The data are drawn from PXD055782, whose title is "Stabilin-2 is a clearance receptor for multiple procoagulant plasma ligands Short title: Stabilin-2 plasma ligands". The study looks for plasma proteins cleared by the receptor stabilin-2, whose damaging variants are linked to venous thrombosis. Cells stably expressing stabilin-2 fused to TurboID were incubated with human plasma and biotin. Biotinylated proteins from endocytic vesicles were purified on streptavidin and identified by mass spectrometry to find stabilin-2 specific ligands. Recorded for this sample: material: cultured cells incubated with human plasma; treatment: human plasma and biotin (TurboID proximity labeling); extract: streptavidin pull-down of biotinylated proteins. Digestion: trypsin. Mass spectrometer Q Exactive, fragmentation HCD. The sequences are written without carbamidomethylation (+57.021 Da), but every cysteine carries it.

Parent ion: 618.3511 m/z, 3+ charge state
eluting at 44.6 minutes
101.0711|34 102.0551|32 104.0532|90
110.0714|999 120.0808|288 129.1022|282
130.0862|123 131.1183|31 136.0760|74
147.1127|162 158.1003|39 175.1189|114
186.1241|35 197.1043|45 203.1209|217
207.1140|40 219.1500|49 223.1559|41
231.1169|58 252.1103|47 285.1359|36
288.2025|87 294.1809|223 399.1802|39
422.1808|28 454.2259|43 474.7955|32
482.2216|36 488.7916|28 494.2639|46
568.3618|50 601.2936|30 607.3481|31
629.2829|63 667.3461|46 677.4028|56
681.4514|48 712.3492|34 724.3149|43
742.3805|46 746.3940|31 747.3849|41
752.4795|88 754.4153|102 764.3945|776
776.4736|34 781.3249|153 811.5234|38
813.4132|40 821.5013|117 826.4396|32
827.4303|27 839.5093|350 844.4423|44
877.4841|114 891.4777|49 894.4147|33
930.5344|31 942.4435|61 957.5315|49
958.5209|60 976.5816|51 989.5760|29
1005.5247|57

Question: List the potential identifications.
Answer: {"ARQVLIASHLPSYELR": "99%"}

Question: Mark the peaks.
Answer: immonium Q at 101.0711; immonium E at 102.0551; immonium H at 110.0714; immonium Y at 136.0760; y_1 at 175.1189; y_2 at 288.2025; b_9²⁺ at 488.7916; b_5 at 568.3618; y_5 at 667.3461; b_6 at 681.4514; y_6-H2O at 746.3940; y_6-NH3 at 747.3849; b_7 at 752.4795; y_6 at 764.3945; a_8 at 811.5234; b_8-H2O at 821.5013; b_8 at 839.5093; y_7 at 877.4841; b_9 at 976.5816